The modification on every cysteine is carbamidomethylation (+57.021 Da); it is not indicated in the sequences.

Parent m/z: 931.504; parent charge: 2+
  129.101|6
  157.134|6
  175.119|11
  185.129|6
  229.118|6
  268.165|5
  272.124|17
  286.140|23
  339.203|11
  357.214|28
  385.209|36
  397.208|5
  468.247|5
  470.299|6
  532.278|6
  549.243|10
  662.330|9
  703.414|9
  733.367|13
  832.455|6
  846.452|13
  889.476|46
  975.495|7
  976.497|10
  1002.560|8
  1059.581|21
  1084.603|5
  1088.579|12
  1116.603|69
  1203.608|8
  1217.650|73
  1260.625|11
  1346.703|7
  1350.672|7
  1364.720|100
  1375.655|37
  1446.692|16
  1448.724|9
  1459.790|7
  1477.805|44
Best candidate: LDGVIFTGGIGENSTLIR (possible, 50%); or LDGVLFTGGIGENSTLIR (possible, 50%)
I/L variants: identical fragment masses.
Peak labels (first sequence): 1364.720 y13+; 1217.650 y12+; 1116.603 y11+; 889.476 y8+; 1477.805 y14+; 385.209 b4+; 357.214 a4+; 286.140 b3+; 1059.581 y10+; 272.124 int DGV; 175.119 y1+; 703.414 y6+; 1002.560 y9+; 1346.703 y13-H2O+; 1459.790 y14-H2O+; 832.455 y7+; 229.118 b2+

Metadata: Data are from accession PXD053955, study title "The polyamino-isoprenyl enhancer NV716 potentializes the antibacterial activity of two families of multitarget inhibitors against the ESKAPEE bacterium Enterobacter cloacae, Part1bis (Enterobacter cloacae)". The material is from Enterobacter cloacae. The protease here was trypsin. The instrument in this experiment was Q Exactive Plus. The peak lists were processed by MaxQuant, which moves fragments of known charge to their 1+ m/z.